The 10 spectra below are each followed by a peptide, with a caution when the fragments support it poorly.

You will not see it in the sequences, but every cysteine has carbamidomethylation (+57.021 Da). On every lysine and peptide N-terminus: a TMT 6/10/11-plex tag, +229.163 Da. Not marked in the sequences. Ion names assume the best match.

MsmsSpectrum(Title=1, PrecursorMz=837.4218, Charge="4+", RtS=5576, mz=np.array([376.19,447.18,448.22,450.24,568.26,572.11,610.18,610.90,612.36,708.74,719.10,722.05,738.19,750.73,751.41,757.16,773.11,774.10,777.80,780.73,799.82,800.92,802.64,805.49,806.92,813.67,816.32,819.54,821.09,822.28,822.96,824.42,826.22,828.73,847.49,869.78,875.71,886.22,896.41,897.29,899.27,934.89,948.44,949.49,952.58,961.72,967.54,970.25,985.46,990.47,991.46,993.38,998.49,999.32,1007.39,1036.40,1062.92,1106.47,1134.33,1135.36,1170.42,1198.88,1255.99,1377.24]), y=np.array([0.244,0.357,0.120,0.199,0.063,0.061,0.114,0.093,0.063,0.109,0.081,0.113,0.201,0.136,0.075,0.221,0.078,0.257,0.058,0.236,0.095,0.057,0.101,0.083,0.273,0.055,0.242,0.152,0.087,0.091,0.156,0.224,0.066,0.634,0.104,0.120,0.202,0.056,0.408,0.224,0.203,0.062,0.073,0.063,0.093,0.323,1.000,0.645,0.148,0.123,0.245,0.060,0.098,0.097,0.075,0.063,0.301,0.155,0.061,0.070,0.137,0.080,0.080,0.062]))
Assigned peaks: -
Peptide call: no peptide assigned

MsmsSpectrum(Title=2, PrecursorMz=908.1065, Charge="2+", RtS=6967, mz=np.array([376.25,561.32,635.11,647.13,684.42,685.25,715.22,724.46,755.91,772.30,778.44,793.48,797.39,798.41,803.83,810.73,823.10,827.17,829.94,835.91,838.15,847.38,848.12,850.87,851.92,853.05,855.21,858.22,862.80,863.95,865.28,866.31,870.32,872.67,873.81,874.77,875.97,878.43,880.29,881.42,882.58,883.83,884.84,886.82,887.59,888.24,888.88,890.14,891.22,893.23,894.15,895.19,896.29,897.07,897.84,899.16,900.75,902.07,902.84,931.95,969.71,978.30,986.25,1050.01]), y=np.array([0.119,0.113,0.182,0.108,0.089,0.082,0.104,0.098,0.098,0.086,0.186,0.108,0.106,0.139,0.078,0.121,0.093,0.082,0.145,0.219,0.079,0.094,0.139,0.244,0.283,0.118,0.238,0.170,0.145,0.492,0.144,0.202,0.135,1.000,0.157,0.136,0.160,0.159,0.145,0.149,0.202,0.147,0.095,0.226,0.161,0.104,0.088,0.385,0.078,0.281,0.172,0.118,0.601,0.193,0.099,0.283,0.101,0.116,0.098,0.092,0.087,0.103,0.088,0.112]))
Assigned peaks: -
Peptide call: unknown

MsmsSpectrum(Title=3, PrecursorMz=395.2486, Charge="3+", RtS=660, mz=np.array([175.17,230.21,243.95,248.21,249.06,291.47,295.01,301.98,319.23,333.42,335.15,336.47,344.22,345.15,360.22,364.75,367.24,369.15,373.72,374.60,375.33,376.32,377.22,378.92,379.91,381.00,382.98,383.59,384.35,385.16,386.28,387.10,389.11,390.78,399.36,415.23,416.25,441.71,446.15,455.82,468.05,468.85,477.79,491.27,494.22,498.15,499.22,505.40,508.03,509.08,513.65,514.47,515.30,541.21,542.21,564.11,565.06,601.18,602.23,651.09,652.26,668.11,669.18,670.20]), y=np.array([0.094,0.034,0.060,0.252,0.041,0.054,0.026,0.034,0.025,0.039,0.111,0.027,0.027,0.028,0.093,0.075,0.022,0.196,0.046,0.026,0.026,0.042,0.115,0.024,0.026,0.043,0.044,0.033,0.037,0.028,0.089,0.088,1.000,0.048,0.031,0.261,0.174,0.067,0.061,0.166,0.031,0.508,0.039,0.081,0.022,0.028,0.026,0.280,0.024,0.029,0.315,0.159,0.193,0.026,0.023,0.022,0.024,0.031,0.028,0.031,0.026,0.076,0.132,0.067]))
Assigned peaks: -
Peptide call: no reliable match

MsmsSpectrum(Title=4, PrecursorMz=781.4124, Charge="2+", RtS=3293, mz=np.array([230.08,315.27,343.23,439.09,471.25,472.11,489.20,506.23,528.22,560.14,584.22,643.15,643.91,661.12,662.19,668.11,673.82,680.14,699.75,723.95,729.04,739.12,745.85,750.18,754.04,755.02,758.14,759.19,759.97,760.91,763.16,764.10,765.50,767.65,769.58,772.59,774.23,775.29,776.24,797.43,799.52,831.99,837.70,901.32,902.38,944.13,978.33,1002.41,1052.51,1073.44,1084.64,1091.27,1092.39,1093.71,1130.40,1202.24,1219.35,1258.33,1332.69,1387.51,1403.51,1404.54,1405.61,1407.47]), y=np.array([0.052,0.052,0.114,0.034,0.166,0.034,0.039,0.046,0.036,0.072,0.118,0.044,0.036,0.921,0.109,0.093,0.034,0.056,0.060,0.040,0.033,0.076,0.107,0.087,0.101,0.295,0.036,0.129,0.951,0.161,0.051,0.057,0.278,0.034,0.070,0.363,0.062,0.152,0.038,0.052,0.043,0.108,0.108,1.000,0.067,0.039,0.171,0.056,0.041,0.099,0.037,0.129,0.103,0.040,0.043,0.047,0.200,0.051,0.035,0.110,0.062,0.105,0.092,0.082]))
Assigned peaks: -
Peptide call: no peptide assigned

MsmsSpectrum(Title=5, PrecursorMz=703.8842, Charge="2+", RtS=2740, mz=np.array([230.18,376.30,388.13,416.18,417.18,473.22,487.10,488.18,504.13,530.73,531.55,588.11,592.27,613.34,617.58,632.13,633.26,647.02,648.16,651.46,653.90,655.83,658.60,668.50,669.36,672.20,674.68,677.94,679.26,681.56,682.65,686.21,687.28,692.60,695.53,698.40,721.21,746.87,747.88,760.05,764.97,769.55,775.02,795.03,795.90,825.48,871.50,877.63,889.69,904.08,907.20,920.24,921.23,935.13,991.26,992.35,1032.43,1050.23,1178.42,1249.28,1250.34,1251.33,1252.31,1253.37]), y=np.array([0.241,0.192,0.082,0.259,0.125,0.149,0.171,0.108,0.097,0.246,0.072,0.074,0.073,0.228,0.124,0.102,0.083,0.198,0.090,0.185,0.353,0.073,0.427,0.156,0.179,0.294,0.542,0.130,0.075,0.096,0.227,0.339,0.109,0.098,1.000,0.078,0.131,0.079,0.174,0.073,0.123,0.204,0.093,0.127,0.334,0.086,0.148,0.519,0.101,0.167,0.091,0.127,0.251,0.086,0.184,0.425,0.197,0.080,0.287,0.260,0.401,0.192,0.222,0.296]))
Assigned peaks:
376.30: y1
504.13: y2
632.13: y3
920.24: y5
991.26: y6
416.18: b1
487.10: b2
388.13: a1
Peptide call: WACQQQK
How sure: more likely than not, 75%

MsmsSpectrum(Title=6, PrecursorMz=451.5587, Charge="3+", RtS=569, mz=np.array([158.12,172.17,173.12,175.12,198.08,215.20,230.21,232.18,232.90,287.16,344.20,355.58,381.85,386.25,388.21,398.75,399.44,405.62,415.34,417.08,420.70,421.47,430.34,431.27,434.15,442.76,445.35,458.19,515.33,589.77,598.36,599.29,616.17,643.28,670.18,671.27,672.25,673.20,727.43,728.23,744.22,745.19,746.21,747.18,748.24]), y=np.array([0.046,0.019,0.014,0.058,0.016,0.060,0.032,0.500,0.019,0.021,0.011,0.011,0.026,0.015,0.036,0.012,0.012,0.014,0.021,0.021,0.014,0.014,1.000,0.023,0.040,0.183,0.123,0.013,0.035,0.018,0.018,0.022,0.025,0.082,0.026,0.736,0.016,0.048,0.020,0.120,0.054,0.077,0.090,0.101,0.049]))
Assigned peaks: -
Peptide call: none found

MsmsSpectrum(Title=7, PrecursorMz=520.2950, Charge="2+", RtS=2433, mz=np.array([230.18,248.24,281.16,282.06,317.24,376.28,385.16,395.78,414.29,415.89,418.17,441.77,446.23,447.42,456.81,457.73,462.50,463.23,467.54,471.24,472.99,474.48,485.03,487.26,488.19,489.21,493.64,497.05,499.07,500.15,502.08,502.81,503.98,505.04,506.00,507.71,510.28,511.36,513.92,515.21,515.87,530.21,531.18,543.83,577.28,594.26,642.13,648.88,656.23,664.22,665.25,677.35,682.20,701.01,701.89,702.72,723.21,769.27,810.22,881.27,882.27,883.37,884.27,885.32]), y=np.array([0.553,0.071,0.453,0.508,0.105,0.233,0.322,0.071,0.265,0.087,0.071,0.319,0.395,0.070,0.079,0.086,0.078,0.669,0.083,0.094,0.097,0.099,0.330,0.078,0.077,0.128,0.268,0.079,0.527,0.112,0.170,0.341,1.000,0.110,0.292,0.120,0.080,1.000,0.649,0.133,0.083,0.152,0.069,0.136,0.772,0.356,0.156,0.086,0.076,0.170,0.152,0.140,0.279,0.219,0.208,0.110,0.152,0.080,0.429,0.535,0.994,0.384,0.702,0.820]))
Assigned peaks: -
Peptide call: unidentified

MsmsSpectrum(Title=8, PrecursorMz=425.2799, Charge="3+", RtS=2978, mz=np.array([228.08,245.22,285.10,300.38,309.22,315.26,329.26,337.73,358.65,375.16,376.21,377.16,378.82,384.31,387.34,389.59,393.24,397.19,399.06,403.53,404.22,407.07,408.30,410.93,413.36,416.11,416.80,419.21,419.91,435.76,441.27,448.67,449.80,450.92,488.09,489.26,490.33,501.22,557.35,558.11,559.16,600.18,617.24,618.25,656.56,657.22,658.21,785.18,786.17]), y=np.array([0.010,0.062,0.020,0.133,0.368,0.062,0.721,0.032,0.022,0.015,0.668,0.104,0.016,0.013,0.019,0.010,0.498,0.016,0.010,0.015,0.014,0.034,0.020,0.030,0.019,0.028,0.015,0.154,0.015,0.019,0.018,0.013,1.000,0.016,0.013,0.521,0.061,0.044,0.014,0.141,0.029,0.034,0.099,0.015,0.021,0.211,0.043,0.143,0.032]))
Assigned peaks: -
Peptide call: unidentified

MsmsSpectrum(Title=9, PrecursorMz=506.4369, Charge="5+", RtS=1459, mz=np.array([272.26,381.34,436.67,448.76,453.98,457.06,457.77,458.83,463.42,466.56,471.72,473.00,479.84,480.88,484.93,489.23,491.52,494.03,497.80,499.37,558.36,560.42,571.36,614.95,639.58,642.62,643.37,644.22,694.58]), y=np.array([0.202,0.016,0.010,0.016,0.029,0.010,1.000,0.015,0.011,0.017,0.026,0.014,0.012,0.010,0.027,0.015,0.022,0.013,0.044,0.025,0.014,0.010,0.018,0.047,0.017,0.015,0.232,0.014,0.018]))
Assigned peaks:
272.26: y2
499.37: y5
491.52: y11++
614.95: y17+++
Peptide call: AQEEYERDHCSGSHGGGGLPR
How sure: more likely than not, 75%

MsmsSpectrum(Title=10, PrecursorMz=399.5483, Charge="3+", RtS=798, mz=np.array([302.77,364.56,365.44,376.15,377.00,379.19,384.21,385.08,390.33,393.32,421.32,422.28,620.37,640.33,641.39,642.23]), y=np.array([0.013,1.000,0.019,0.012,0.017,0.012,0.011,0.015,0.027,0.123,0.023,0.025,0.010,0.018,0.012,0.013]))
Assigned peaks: -
Peptide call: no reliable match

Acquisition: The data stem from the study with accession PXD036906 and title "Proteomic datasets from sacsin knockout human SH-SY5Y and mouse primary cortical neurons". Species: Mus musculus. Digest: trypsin. Note that fragmentation was by CID. MS2 resolution: low (0.5 m/z tolerance).